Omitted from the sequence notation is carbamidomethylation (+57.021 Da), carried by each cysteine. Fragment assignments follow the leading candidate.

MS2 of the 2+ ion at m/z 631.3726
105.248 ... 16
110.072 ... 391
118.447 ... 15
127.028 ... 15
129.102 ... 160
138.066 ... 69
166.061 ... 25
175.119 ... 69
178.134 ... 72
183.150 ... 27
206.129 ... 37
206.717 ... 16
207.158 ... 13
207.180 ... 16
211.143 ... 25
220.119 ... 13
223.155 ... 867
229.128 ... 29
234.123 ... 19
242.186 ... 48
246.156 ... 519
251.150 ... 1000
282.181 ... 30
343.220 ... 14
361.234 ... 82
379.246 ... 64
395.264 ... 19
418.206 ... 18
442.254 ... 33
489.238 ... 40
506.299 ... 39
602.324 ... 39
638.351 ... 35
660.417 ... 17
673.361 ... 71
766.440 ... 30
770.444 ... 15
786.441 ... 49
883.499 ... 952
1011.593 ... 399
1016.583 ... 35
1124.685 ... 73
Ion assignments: 175.119 is y(1)+ +R | 246.156 is y(2)+ +A | 418.206 is y(4)+ +GD | 489.238 is y(5)+ +A | 602.324 is y(6)+ +L | 673.361 is y(7)+ +A | 786.441 is y(8)+ +I | 883.499 is y(9)+ +P | 442.254 is y(9)++ | 1011.593 is y(10)+ +K | 506.299 is y(10)++ | 1124.685 is y(11)+ +L | 251.150 is b(2)+ +HL | 379.246 is b(3)+ +K | 660.417 is b(6)+ +PIA | 1016.583 is b(10)+ | 229.128 is y(2)-NH3+ | 361.234 is b(3)-H2O+ | 223.155 is a(2)+ | 183.150 is int PI-CO | 211.143 is int PI | 242.186 is int LK | 282.181 is int PIA | 395.264 is int PIAL | 110.072 is immonium H
Matches:
#1 HLKPIALAGDAR [secure]
Molecular formula: C56H96N18O15
Theoretical neutral mass: 1260.7303 Da
Precursor error: +0.3 ppm
Intensity explained: 89%
Cleavages seen: 10 of 11
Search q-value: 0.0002
Order taken from the database: G9-D10

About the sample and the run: The digesting enzyme was trypsin. Spectra were recorded on Q Exactive HF using HCD fragmentation.